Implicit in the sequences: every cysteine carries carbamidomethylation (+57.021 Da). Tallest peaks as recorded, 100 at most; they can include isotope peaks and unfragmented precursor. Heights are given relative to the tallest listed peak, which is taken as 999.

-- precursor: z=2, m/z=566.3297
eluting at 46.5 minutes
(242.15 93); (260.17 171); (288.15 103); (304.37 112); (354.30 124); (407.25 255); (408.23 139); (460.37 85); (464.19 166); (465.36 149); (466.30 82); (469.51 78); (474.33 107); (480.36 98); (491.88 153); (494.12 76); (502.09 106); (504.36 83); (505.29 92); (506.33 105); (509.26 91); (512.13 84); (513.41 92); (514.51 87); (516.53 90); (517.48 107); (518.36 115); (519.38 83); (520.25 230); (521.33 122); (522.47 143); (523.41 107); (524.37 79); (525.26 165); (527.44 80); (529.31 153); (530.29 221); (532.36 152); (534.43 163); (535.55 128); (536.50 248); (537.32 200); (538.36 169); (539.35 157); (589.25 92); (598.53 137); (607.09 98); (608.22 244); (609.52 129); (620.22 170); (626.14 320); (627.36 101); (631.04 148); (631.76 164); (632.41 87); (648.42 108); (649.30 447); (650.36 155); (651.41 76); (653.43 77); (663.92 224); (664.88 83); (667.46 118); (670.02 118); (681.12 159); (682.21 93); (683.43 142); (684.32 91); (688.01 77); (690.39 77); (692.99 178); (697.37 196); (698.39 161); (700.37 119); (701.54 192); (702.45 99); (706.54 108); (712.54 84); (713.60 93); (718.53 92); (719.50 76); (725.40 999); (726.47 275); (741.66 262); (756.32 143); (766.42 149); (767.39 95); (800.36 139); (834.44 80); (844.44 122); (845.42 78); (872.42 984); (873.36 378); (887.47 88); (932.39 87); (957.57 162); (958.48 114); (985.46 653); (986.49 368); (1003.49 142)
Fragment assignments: 725.40: b(6)+ | 872.42: b(7)+ | 985.46: b(8)+ | 873.36: b(7)+ isotope | 986.49: b(8)+ isotope | 726.47: b(6)+ isotope | 407.25: y(3)+ | 260.17: y(2)+ | 525.26: b(4)+ | 506.33: y(4)+ | 242.15: y(2)-H2O+ | 834.44: y(7)+
Proposed peptide: [Delta:H(2)C(2)]-RDVQTVFLK (medium, 65%)

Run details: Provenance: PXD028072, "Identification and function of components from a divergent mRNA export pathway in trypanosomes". Biological source: Trypanosoma cruzi Dm28c. Sample conditions: strain: Dm28c; treatment: pull-down bait TcSub2. Proteolysis was carried out with trypsin. Run on LTQ Orbitrap XL ETD. MS2 resolution: low (0.5 m/z tolerance).